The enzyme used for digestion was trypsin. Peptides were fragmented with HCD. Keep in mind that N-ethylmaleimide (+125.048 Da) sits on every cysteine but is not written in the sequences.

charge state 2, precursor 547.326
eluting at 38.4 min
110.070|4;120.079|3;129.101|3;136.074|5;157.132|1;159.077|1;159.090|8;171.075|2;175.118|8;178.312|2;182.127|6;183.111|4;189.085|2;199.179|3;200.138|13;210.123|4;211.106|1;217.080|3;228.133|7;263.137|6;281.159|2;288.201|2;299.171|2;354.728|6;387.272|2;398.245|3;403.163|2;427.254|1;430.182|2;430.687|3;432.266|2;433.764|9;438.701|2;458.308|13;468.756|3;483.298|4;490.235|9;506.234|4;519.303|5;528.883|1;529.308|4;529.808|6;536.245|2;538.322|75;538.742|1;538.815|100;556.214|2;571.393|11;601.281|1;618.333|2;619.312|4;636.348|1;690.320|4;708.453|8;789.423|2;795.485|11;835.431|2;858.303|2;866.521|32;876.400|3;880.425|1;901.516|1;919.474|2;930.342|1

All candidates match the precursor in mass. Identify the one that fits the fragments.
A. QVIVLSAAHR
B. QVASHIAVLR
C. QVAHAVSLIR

Option B: QVASHIAVLR. Series b and y, matched ions: 5 for A, 15 for B and 9 for C.

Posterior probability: 99%
Assignments: y1 +R at 175.118; y2 +L at 288.201; y3 +V at 387.272; y4 +A at 458.308; y5 +I at 571.393; y6 +H at 708.453; y6²⁺ at 354.728; y7 +S at 795.485; y7²⁺ at 398.245; y8 +A at 866.521; y8²⁺ at 433.764; y9²⁺ +V at 483.298; b2 +QV at 228.133; b3 +A at 299.171; b6 +SHI at 636.348; b2-H2O at 210.123; b2-NH3 at 211.106; b3-H2O at 281.159; b5-NH3 at 506.234; b6-H2O at 618.333; b6-NH3 at 619.312; b8-NH3 at 789.423; b9-H2O at 901.516; a2 at 200.138; p-H2O²⁺ at 538.322; p-NH3²⁺ at 538.815; AS internal at 159.077; H immonium at 110.070